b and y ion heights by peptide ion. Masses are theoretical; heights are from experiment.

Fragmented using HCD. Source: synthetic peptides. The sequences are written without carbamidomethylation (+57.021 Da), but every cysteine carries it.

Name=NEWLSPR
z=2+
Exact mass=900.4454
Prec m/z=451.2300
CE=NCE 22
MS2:
175.119|1 = y1
244.093|48 = b2
272.172|10 = y2
329.687|8 = y5^2
359.204|40 = y3
394.208|2 = y6^2
430.172|27 = b3
472.288|58 = y4
543.256|5 = b4
658.367|100 = y5
787.410|3 = y6

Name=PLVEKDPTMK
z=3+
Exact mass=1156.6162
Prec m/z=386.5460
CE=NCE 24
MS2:
147.113|23 = y1
211.144|34 = b2
238.631|39 = y4^2
278.153|13 = y2
284.179|2 = b5^2
296.144|7 = y5^2
310.213|14 = b3
341.692|84 = b6^2
360.191|7 = y6^2
379.201|14 = y3
424.713|7 = y7^2
439.255|13 = b4
440.742|8 = b8^2
474.247|54 = y8^2
476.254|100 = y4
506.263|6 = b9^2
530.789|44 = y9^2
591.281|21 = y5
682.377|7 = b6
719.376|18 = y6
848.418|21 = y7
880.477|3 = b8
947.487|2 = y8

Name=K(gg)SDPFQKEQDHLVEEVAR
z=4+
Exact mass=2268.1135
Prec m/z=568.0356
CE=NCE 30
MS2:
175.119|9 = y1
246.156|3 = y2
330.177|3 = b2
345.224|8 = y3
445.204|28 = b3
474.267|13 = y4
476.764|4 = y8^2
485.560|10 = b11^3
523.255|4 = b12^3
542.257|5 = b4
598.307|3 = y10^2
603.310|63 = y5
608.979|100 = y15^3
647.322|11 = y16^3
659.307|4 = b10^2
662.828|12 = y11^2
676.332|23 = y17^3
689.325|6 = b5
702.378|56 = y6
726.876|25 = y12^2
727.837|20 = b11^2
790.905|11 = y13^2
815.462|13 = y7
817.384|5 = b6
864.439|7 = y14^2
912.966|9 = y15^2
952.521|5 = y8
1013.995|3 = y17^2

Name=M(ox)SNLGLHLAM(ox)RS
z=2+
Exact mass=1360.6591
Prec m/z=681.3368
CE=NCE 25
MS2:
106.050|20 = y1
235.075|70 = b2
262.151|20 = y2
349.118|40 = b3
409.186|20 = y3
462.202|50 = b4
480.223|60 = y4
507.282|20 = y9^2
519.223|10 = b5
564.303|40 = y10^2
593.308|50 = y5
607.819|20 = y11^2
628.816|100 = b11^2
632.307|30 = b6
730.366|100 = y6
769.366|30 = b7
843.451|20 = y7
882.450|40 = b8
900.472|100 = y8
953.487|20 = b9
1013.556|30 = y9
1127.599|30 = y10

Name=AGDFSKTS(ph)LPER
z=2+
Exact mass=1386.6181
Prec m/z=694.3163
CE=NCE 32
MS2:
129.066|13 = b2
175.119|62 = y1
244.093|97 = b3
391.161|9 = b4
401.214|100 = y3
478.193|30 = b5
499.239|14 = y8^2
514.298|47 = y4
572.774|20 = y9^2
630.287|15 = y10^2
707.336|16 = b7
910.439|11 = y7
997.471|17 = y8

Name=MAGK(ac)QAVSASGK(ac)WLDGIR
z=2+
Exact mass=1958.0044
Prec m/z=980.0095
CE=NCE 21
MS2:
175.119|14 = y1
345.224|21 = y3
430.212|21 = b4
460.251|15 = y4
558.270|20 = b5
573.336|4 = y5
629.308|23 = b6
728.376|45 = b7
759.415|22 = y6
815.408|13 = b8
878.971|16 = y16^2
886.445|12 = b9
973.477|6 = b10
986.542|18 = y8
1073.574|34 = y9
1144.611|30 = y10
1200.604|6 = b12
1231.643|100 = y11
1330.711|29 = y12
1386.683|5 = b13
1401.749|23 = y13
1499.767|5 = b14
1529.807|22 = y14
1784.900|6 = b17